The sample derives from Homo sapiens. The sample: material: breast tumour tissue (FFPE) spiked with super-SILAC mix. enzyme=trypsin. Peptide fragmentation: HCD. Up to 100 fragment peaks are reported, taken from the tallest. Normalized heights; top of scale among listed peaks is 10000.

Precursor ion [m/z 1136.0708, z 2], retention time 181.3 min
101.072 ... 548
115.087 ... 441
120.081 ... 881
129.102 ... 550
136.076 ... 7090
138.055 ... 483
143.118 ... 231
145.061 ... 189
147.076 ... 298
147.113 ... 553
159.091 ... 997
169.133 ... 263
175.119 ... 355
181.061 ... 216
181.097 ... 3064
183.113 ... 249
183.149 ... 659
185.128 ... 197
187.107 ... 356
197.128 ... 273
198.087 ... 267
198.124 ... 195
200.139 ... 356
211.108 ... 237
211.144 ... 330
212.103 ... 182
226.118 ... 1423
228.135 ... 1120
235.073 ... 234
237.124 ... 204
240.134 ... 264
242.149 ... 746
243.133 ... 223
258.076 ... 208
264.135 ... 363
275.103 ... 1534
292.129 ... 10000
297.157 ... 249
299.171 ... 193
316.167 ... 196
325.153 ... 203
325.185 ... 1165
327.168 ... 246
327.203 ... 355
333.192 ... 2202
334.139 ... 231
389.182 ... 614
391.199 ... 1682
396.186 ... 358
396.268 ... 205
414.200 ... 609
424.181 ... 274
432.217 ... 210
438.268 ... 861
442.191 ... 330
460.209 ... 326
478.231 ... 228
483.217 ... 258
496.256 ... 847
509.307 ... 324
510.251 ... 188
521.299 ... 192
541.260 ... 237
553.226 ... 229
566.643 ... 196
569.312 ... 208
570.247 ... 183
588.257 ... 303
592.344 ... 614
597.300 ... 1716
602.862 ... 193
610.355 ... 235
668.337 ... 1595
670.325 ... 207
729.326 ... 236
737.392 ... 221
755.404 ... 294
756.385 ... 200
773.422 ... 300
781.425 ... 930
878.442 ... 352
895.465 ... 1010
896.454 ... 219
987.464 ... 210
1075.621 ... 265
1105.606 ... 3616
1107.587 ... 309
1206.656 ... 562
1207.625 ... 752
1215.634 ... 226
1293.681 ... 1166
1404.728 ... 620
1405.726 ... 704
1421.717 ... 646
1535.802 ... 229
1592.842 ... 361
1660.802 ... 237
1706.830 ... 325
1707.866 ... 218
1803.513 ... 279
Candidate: YQVSSNGIQ(+0.98)STPLNLATYWK
Chance of being right: 85%
Alternatives: YQVSSN(+0.98)GIQSTPLNLATYWK [10%]
Same sequence; the site is what is uncertain.
Modified residues: deamidation on Q9 | Error: +2.3 ppm | Backbone bonds with an ion: 15 of 19 | Source protein: F-BAR domain only protein 2 (FCHO2, Q0JRZ9) | Observed mass: 2270.127 Da | Order not shown by the fragments: Y1-Q2, S5-N6, I8-Q9, P12-L13
Annotation for the first candidate: 292.129 = b2, 136.076 = Imm-Y, 1105.606 = y9, 333.192 = y2, 597.300 = y4, 391.199 = b3, 668.337 = y5, 275.103 = b2-NH3, 1293.681 = y11, 325.185 = int(PLN), 228.135 = int(QV), 895.465 = y7, 159.091 = Imm-W, 781.425 = y6, 438.268 = int(PLNL), 496.256 = y3, 1405.726 = y12-H2O 13C, 183.149 = int(PL-CO), 1404.728 = y12-H2O, 414.200 = int(NGIQ(+0.98)), 1206.656 = y10, 147.113 = y1, 129.102 = y1-H2O, 101.072 = Imm-Q, 264.135 = a2, 1592.842 = y14, 187.107 = int(VS), 200.139 = int(QV-CO), 878.442 = y7-NH3, 211.144 = int(PL), 509.307 = int(PLNLA), 610.355 = int(PLNLAT), 1535.802 = y13, 478.231 = b4, 243.133 = int(IQ(+0.98)), 185.128 = int(LA), 316.167 = y2-NH3, 299.171 = int(NLA)